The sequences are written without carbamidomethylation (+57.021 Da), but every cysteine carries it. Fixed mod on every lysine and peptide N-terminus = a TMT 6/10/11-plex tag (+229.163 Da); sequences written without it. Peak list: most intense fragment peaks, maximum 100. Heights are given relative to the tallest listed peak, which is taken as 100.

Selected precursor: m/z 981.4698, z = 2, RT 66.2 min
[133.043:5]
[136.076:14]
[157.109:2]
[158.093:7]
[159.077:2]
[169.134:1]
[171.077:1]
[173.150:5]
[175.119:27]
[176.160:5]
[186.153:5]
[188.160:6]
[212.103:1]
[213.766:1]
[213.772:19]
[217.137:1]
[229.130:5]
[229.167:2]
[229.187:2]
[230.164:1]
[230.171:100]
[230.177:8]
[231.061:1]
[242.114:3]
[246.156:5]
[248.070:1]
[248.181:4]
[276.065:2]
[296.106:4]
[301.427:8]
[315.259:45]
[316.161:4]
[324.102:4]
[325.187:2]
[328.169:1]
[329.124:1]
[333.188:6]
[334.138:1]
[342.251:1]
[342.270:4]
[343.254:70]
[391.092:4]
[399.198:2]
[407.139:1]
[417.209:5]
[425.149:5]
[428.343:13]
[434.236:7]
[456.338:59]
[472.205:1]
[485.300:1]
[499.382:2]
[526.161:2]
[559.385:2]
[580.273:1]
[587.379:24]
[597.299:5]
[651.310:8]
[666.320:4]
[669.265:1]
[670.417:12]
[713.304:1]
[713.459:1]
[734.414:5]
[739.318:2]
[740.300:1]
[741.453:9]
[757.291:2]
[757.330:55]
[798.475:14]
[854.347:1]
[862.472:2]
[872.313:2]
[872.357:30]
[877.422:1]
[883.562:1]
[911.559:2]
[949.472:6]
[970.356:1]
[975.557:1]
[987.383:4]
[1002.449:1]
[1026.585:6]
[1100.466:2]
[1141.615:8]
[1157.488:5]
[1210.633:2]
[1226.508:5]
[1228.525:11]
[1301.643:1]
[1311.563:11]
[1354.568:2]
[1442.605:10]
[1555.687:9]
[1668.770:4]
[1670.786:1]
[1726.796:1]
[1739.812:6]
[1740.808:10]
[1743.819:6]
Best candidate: LLMM(+15.99)AGIDDCYTSAR
Probability correct: 0.99
Mods: oxidation on M4; Elemental formula: C79[13C]4H137N20[15N]O27S3; Theoretical neutral mass: 1960.9259 Da; Intensity explained: 81%; Residues whose order the peaks leave open: none
Interpreted peaks:
  133.043 C(cam) immonium
  136.076 Y immonium
  157.109 y1-H2O
  158.093 y1-NH3
  159.077 int. SA
  175.119 y1
  229.130 y2-NH3
  230.171 cleaved tag
  231.061 int. DD
  246.156 y2
  248.070 int. DC-CO
  276.065 int. DC
  296.106 int. CY-CO
  315.259 a1
  316.161 y3-NH3
  324.102 int. CY
  333.188 y3
  343.254 b1
  391.092 int. DDC
  407.139 int. MM(+15.99)AG
  417.209 y4-NH3
  425.149 int. CYT
  428.343 a2
  434.236 y4
  456.338 b2
  559.385 a3
  580.273 y5-NH3
  587.379 b3
  597.299 y5
  670.417 b4-CH4SO
  734.414 b4
  739.318 y6-H2O
  740.300 y6-NH3
  741.453 b5-CH4SO
  757.330 y6
  798.475 b6-CH4SO
  854.347 y7-H2O
  862.472 b6
  872.357 y7
  911.559 b7-CH4SO
  949.472 precursor-CH4SO++
  970.356 y8-NH3
  975.557 b7
  987.383 y8
  1026.585 b8-CH4SO
  1100.466 y9
  1141.615 b9-CH4SO
  1157.488 y10
  1228.525 y11
  1301.643 b10-CH4SO
  1311.563 y12-CH4SO
  1442.605 y13-CH4SO
  1555.687 y14-CH4SO

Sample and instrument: The sample was sourced from Mus musculus. Sample conditions: run type: fraction series; material: hippocampus; time: 12 months of age; extract: RIPA-insoluble fraction (8 M urea, 2% SDS); tmt mix: wild type and N40K transgenic; fraction: 32. Protease used: trypsin. Note that the data were acquired on Q Exactive HF with HCD fragmentation.